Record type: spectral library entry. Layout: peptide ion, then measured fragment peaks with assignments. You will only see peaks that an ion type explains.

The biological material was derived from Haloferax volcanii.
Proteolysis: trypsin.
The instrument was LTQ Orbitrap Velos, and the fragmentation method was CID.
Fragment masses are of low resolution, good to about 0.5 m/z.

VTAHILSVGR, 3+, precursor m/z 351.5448
201.1	9	b2
232.2	5	y2
309.3	12	b6-18^2
409.2	4	b4
418.2	31	y4
419.2	3	y4+i
426.9	83	y8^2
477.4	100	y9^2
522.3	3	b5
531.3	6	y5
Probability: 99%